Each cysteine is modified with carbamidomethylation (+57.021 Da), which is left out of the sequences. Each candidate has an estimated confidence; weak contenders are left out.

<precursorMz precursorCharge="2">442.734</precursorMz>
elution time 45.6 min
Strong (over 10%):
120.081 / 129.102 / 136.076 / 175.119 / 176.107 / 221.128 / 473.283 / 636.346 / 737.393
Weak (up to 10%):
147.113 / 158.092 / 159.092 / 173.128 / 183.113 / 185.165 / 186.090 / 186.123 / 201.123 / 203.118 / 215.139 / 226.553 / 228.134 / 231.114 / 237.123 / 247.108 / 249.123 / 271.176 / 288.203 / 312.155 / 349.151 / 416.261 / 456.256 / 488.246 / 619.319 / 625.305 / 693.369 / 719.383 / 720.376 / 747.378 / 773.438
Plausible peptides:
#1 FTYGQLR | 99%
Modified residues: none; Molecular formula: C41H61N11O11; Theoretical neutral mass: 883.4552 Da; Intensity explained: 75%; Bonds covered: 6 of 6; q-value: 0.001; Organism: Fervidobacterium pennivorans; Cleavage: one end was not made by the enzyme; Order not fixed by the main ion series: none
Explained peaks:
120.081,imm. F
136.076,imm. Y
158.092,y1-NH3
175.119,y1
221.128,a2
231.114,b2-H2O
249.123,b2
271.176,y2-NH3
288.203,y2
349.151,int YGQ
416.261,y3
456.256,y4-NH3
473.283,y4
619.319,y5-NH3
636.346,y5
719.383,y6-H2O
737.393,y6

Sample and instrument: Sample from Fervidobacterium pennivorans DSM 9078. Recorded for this sample: strain: DSM 9078; genome: CP003260. Proteins were proteolysed with trypsin. Measured on Orbitrap Exploris 480.